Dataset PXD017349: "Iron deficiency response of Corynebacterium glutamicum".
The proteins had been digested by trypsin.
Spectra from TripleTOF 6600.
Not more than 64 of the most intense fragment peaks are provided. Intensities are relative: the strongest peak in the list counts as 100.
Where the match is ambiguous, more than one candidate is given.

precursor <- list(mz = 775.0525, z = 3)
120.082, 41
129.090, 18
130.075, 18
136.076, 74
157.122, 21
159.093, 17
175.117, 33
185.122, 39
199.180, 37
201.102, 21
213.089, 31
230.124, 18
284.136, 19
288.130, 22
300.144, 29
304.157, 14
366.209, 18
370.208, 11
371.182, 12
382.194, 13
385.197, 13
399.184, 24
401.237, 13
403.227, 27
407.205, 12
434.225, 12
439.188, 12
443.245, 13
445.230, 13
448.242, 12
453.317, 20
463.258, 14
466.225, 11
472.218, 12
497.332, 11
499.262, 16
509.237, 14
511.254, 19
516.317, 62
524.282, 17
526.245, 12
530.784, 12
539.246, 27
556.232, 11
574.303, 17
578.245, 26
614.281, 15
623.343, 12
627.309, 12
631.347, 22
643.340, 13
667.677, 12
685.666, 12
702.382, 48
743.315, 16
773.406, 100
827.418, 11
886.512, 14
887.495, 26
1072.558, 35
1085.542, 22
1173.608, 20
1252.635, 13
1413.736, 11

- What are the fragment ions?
  120.082 imm F; 136.076 imm Y; 175.117 y1; 199.180 a2; 304.157 y2; 403.227 y3; 443.245 b4; 499.262 y9-H2O++; 516.317 y4; 631.347 y5; 702.382 y6; 773.406 y7; 886.512 y8; 1072.558 y10; 1173.608 y11

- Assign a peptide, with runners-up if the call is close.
  LISEGGPDAFYTGEIAADIVER, 99%

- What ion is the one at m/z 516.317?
  Identity of m/z 516.317: y4 - the last 4 residues (IVER), charge 1+.